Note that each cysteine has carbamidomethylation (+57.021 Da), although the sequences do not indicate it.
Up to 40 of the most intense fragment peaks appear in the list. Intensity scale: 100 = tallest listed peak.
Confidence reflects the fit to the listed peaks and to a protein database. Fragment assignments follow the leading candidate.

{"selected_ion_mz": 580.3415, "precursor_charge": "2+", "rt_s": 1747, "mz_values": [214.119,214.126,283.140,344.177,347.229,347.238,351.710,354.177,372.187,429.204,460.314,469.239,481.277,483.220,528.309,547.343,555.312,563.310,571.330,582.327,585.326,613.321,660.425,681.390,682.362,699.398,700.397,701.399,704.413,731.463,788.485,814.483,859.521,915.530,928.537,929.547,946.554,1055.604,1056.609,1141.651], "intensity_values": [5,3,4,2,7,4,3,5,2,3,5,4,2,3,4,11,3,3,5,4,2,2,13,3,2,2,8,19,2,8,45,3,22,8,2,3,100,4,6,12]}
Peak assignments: 946.554 [y10], 788.485 [y8], 859.521 [y9], 660.425 [y6], 547.343 [y5], 731.463 [y7], 347.229 [y3], 571.330 [prec-H2O(2+)], 214.119 [b2], 354.177 [b4-H2O], 460.314 [y4], 283.140 [b3-H2O], 429.204 [b5], 929.547 [y10-H2O iso1], 483.220 [b6-NH3], 928.537 [y10-H2O], 372.187 [b4], 613.321 [b7]
Possible identities:
* NVSAGAISIVTK, 90%
Mods: none; Molecular formula: C50H90N14O17; Error: +6.6 ppm; Bonds covered: 8 of 11; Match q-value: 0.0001; Protein match: TonB-dependent receptor (CCNA_01042, A0A0H3C705); Protein positions: 149-160; Precursor neutral mass: 1158.668 Da

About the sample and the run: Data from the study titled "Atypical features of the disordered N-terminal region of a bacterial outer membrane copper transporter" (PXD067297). Sample from Caulobacter vibrioides NA1000. Experimental condition: strain: NA1000; medium: PYE. Protein digestion was performed with trypsin. Acquisition instrument: timsTOF Pro.